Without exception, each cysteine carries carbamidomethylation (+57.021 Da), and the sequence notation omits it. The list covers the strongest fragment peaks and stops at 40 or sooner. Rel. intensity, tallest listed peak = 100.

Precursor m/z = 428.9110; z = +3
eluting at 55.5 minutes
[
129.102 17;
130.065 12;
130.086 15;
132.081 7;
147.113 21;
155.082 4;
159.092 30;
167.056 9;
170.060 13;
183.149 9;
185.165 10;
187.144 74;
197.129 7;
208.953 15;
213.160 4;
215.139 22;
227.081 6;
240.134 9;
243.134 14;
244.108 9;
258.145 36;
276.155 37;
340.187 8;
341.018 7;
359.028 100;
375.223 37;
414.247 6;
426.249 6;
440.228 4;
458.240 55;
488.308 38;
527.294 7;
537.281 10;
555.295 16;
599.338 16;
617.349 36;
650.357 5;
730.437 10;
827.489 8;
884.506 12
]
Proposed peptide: TIWGPLELVEK, 99%
Theoretical neutral mass: 1283.7125 Da
Protein match: RUN and FYVE domain-containing protein 2 (RUFY2, Q8WXA3)
Residues: 70-80
Observed mass: 1283.711 Da
Stretches of unproven order: T1-I2
Fragment matches:
[
129.102 17 "y1-H2O+";
130.065 12 "?";
130.086 15 "y1-NH3+";
132.081 7 "?";
147.113 21 "y1+";
155.082 4 "internal GP";
159.092 30 "Imm-W";
167.056 9 "?";
170.060 13 "?";
183.149 9 "?";
185.165 10 "internal LV-CO";
187.144 74 "a2+";
197.129 7 "b2-H2O+";
208.953 15 "?";
213.160 4 "internal LV";
215.139 22 "b2+";
227.081 6 "?";
240.134 9 "?";
243.134 14 "internal LE";
244.108 9 "internal WG";
258.145 36 "y2-H2O+";
276.155 37 "y2+";
340.187 8 "internal PLE";
341.018 7 "?";
359.028 100 "?";
375.223 37 "y3+";
414.247 6 "y7++";
426.249 6 "?";
440.228 4 "b4-H2O+";
458.240 55 "b4+";
488.308 38 "y4+";
527.294 7 "a5+";
537.281 10 "b5-H2O+";
555.295 16 "b5+";
599.338 16 "y5-H2O+";
617.349 36 "y5+";
650.357 5 "?";
730.437 10 "y6+";
827.489 8 "y7+";
884.506 12 "y8+"
]

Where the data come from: The sample comes from Homo sapiens. Cleavage enzyme: trypsin. The fragments were produced by HCD.